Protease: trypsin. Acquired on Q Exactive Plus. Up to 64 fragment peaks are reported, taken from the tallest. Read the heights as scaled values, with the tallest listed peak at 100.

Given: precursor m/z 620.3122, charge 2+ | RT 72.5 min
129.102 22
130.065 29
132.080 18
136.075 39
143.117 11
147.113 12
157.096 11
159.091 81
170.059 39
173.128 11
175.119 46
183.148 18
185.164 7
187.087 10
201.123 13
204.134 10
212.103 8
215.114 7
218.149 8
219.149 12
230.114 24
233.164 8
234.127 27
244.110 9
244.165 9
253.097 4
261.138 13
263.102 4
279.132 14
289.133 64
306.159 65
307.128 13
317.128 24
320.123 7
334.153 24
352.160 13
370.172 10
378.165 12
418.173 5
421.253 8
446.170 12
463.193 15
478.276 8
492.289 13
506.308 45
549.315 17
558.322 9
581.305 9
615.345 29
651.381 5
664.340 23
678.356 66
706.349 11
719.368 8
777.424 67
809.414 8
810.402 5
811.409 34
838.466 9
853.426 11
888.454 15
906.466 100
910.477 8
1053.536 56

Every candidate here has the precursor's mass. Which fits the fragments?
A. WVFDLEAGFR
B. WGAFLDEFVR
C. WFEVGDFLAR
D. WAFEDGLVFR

Candidate C, WFEVGDFLAR. Matched fragment ions of the b and y series: 2 for A, 4 for B, 8 for C and 3 for D.

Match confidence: firm
Annotation: 175.119 y(1), 506.308 y(4), 678.356 y(6), 777.424 y(7), 906.466 y(8), 1053.536 y(9), 334.153 b(2), 463.193 b(3), 888.454 y(8)-H2O, 306.159 a(2), 129.102 int. VG-CO, 157.096 int. VG, 263.102 int. DF, 320.123 int. GDF, 159.091 W immonium